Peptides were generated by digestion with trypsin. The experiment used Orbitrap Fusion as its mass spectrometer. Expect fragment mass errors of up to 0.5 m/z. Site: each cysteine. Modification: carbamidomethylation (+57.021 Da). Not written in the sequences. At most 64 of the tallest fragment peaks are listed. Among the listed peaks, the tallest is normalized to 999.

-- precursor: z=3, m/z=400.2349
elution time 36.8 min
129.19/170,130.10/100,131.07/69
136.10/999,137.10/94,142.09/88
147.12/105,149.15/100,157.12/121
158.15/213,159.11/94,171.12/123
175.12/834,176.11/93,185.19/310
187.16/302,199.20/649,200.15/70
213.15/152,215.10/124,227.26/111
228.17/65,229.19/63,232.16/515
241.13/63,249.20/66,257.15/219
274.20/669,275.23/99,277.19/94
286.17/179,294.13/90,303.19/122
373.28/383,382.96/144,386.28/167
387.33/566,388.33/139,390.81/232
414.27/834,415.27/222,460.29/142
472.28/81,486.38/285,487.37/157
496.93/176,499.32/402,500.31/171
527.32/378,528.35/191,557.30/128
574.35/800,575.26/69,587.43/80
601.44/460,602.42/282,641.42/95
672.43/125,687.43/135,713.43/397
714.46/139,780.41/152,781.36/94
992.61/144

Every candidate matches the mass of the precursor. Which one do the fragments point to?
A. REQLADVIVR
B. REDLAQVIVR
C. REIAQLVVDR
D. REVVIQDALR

Option A.

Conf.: 0.99
Fragment ions:
y1: 175.12
y2: 274.20
y3: 387.33
y4: 486.38
y5: 601.44
y6: 672.43
b2: 286.17
b3: 414.27
b4: 527.32
b6: 713.43
y1-18: 157.12
y1-17: 158.15
y2-17: 257.15
a1: 129.19
a3: 386.28
a4: 499.32
y3 M+1: 388.33
b3 M+1: 415.27
b6 M+1: 714.46